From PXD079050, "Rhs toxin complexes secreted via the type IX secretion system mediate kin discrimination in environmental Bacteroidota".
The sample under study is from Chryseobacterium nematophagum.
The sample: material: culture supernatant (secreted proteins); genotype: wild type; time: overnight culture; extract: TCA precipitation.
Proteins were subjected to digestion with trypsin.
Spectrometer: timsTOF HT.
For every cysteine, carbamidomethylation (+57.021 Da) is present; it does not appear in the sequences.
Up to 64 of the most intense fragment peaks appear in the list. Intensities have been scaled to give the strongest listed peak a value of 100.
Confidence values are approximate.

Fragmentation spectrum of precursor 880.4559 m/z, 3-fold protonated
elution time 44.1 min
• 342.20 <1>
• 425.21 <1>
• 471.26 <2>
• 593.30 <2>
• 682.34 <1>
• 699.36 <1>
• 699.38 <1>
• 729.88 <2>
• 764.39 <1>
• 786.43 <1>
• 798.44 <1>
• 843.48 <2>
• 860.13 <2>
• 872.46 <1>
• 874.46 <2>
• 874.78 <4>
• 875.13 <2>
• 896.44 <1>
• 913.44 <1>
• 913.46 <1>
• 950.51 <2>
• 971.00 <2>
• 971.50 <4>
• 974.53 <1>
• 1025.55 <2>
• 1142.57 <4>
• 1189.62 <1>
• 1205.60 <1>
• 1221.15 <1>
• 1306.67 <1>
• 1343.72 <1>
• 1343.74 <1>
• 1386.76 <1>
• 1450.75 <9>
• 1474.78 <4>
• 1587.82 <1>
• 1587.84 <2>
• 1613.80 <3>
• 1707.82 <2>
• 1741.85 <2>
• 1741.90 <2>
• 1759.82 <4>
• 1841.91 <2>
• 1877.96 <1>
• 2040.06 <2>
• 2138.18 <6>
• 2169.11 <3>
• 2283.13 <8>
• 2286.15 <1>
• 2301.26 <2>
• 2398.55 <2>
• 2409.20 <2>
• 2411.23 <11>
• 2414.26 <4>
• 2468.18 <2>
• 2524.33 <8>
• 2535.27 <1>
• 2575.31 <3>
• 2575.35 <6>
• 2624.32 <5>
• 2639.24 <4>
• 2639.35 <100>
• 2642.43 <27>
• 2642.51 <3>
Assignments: y6 682.34; y8 +DV 896.44; y13 1450.75; y14 +Y 1613.80; y16 +DI 1841.91; y17(2+) +V 971.00; y18 +V 2040.06; y19 +E 2169.11; y20 +N 2283.13; y21 +K 2411.23; y22 +I 2524.33; b4 471.26; b6 +EV 699.36; b7 +V 798.44; b8 +D 913.46; b10 +IY 1189.62; b15(2+) 872.46; y7-NH3 764.39; prec-H2O(3+) 874.46; prec-NH3(3+) 874.78; prec 2639.35
Top candidate: DIKNEVVDIYPTQ[Deamidated]VKDVM[Oxidation]TISSK
Probability correct: 90%
Also possible: none
Mods: deamidation on Q13 and oxidation on M18 | Molecular formula: C115H191N27O41S | Monoisotopic mass: 2638.3412 Da | Explained intensity: 58% | Bond coverage: 12 of 22 | From protein: T9SS C-terminal target domain-containing protein (D1632_17690, A0A3M7L7F5) | Position in protein: 197-219 | Neutral mass: 2638.346 Da | Order not fixed by the main ion series: P11-K15, D16-V17, M18-K23